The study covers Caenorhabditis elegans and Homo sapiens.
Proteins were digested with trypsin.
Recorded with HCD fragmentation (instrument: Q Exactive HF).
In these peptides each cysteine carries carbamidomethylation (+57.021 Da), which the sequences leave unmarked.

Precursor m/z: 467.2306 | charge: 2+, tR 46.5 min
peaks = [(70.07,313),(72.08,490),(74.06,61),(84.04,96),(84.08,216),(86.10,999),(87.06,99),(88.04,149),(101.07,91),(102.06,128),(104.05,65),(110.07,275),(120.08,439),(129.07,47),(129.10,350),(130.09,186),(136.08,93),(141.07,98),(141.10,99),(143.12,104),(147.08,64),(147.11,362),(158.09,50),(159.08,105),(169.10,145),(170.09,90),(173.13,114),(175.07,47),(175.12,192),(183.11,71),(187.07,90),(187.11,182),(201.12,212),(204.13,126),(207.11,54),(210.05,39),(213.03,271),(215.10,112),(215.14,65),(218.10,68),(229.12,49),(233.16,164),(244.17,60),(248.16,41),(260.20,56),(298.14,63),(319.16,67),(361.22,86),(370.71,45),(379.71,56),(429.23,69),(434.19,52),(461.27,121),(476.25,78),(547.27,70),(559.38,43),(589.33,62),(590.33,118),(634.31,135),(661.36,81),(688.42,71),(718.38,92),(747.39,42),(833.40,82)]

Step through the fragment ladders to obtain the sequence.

The neutral mass calculated from the precursor m/z 467.2306 and charge 2+ is 932.447 Da.

The y series goes from the C-terminus, and its starting value is water plus a proton (19.018):
y1 147.11: +128.09 = K
y2 204.13: +57.02 = G
y3 319.16: +115.03 = D
y4 434.19: +115.03 = D
y5 547.27: +113.08 = L/I
y6 634.31: +87.04 = S
y7 747.39: +113.08 = L/I
From the final y ion to the whole peptide (MH+): 186.06 = tentatively W, or A + D, or E + G, order unknown

Reading, N- to C-terminus: [gap 186.06]LSLDDGK (unresolved stretches are given as masses). I and L are not distinguished.

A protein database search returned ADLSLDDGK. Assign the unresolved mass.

AD weighs 186.064, for the gap of 186.06.
Peptide mass: 932.445 Da (calculated).

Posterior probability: 99%
Ion assignments:
m/z 86.10: L/I immonium
m/z 147.11: y(1)
m/z 129.10: y(1)-H2O
m/z 84.08: K-NH3 immonium
m/z 130.09: y(1)-NH3
m/z 187.11: y(2)-NH3
m/z 88.04: D immonium
m/z 634.31: y(6)
m/z 204.13: y(2)
m/z 159.08: a(2)
m/z 187.07: b(2)
m/z 547.27: y(5)
m/z 429.23: internal DLSL
m/z 319.16: y(3)
m/z 434.19: y(4)
m/z 747.39: y(7)